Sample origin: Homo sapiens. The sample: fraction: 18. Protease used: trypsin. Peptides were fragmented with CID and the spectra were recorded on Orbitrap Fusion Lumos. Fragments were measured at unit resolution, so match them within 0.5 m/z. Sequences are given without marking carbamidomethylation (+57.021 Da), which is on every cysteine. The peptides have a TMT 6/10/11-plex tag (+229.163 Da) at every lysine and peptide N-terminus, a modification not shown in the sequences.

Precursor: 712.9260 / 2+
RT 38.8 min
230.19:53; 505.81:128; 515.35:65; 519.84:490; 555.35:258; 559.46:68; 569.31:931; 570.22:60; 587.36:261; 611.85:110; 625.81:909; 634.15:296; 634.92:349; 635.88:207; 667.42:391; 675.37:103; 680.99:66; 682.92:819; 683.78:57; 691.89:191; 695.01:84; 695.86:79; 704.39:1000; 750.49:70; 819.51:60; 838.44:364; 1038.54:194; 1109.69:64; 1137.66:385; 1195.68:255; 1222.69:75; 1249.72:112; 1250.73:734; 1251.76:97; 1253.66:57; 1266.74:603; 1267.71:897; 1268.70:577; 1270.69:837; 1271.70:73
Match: KYCQVIR
Confidence: confident
Modified residues: only the fixed ones
Monoisotopic mass: 1423.8375 Da
Matched intensity: 47%
Cleavages seen: 6 of 6
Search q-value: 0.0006
From protein: Large ribosomal subunit protein uL3 (RPL3, P39023)
Location: 155-161
Protein's organism: Homo sapiens
Order taken from the database: none
Labelled peaks: 515.35 is y4; 519.84 is b4(2+); 559.46 is a1; 569.31 is b5(2+); 587.36 is b1; 625.81 is b6(2+); 675.37 is y5; 704.39 is p-H2O(2+); 750.49 is b2; 838.44 is y6; 1038.54 is b4; 1109.69 is a5; 1137.66 is b5; 1222.69 is a6; 1250.73 is b6; 1251.76 is b6+i